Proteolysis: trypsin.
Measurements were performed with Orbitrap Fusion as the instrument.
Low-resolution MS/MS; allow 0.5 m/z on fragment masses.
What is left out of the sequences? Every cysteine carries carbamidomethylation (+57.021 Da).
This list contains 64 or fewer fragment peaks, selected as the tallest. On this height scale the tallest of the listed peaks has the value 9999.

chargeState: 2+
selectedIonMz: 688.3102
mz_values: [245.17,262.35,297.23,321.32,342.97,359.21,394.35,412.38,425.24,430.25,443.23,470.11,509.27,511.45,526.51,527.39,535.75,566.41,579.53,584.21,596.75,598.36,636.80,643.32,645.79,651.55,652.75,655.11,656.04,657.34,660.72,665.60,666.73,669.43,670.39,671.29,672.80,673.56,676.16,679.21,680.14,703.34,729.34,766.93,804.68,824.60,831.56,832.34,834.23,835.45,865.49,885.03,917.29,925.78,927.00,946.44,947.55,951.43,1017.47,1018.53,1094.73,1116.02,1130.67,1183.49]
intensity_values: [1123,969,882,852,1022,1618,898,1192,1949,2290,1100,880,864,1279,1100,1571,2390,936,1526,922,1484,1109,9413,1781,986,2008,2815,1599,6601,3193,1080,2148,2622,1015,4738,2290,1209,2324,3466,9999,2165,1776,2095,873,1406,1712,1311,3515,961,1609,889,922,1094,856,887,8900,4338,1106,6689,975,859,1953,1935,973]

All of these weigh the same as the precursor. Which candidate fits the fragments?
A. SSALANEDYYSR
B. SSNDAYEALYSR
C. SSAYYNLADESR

A. A count of matched b and y ions gives 12 for A, 4 for B and 3 for C.

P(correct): 0.99
Matched peaks: y3 (425.24); y5 (703.34); y6 (832.34); y7 (946.44); y8 (1017.47); y8^2 (509.27); y9 (1130.67); b4 (359.21); b5 (430.25); b9 (951.43); y2-NH3 (245.17); b11-H2O (1183.49); parent-H2O^2 (679.21); y7 M+1 (947.55); y8 M+1 (1018.53)